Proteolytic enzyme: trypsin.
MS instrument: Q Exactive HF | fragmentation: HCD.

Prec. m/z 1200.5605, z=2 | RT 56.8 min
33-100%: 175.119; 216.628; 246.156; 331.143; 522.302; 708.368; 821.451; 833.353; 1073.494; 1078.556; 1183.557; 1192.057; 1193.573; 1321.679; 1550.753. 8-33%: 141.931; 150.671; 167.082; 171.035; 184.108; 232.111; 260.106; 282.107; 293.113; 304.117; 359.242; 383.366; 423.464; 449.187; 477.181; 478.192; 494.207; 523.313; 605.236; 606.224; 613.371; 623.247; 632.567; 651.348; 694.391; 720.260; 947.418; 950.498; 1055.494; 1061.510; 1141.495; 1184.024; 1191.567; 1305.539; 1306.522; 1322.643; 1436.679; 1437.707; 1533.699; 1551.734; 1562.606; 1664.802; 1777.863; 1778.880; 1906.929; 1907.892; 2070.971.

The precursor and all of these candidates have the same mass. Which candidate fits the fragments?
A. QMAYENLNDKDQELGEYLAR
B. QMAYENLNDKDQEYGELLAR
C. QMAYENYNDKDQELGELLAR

A, that is, QMAYENLNDKDQELGEYLAR. Counting the matched b and y ions gives 19 for A, 16 for B and 9 for C.

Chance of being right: 99%
Peak identities: 175.12 = y1, 232.11 = a2, 246.16 = y2, 260.11 = b2, 293.11 = int. YE, 331.14 = b3, 359.24 = y3, 477.18 = b4-17, 478.19 = int. AYEN, 494.21 = b4, 522.30 = y4, 605.24 = b5-18, 606.22 = b5-17, 623.25 = b5, 651.35 = y5, 708.37 = y6, 720.26 = b6-17, 821.45 = y7, 833.35 = b7-17, 950.50 = y8, 1061.51 = y9-17, 1078.56 = y9, 1191.57 = precursor-18^2+, 1192.06 = precursor-17^2+, 1193.57 = y10, 1305.54 = b11-17, 1321.68 = y11, 1436.68 = y12, 1533.70 = y13-17, 1550.75 = y13, 1777.86 = y15, 1778.88 = y15 M+1, 1906.93 = y16